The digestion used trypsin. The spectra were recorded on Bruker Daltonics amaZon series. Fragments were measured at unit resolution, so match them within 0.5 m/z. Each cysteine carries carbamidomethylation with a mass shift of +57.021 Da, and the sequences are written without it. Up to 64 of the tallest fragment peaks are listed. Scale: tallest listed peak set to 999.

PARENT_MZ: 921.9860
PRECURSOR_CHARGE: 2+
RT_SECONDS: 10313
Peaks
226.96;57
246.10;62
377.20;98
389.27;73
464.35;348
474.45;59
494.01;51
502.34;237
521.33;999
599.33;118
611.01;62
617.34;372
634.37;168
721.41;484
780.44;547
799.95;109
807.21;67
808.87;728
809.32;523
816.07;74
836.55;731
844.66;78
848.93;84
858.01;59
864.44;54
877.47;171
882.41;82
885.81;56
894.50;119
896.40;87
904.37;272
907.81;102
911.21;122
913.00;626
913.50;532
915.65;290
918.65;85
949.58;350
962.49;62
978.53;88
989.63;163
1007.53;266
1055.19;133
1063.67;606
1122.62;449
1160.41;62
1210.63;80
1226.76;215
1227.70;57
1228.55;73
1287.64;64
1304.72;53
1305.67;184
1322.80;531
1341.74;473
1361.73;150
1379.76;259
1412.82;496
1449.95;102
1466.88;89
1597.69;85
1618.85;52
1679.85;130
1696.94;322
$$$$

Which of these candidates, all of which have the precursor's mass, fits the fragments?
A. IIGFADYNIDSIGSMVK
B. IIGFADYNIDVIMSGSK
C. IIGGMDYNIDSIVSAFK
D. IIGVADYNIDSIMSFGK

IIGFADYNIDSIGSMVK, option A. Totals of matched b and y ions: 25 for A, 16 for B, 5 for C and 4 for D.

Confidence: firm
Ion assignments: 246.10 -> y2+, 377.20 -> y3+, 464.35 -> y4+, 521.33 -> y5+, 634.37 -> y6+, 721.41 -> y7+, 836.55 -> y8+, 949.58 -> y9+, 1063.67 -> y10+, 1226.76 -> y11+, 1341.74 -> y12+, 1412.82 -> y13+, 808.87 -> y15++, 502.34 -> b5+, 617.34 -> b6+, 780.44 -> b7+, 894.50 -> b8+, 1007.53 -> b9+, 1122.62 -> b10+, 1322.80 -> b12+, 1379.76 -> b13+, 1466.88 -> b14+, 1597.69 -> b15+, 1696.94 -> b16+, 799.95 -> y15-H2O++, 599.33 -> b6-H2O+, 877.47 -> b8-NH3+, 989.63 -> b9-H2O+, 1304.72 -> b12-H2O+, 1305.67 -> b12-NH3+, 1361.73 -> b13-H2O+, 1679.85 -> b16-NH3+, 474.45 -> a5+, 913.00 -> precursor-H2O++, 1227.70 -> y11+ isotope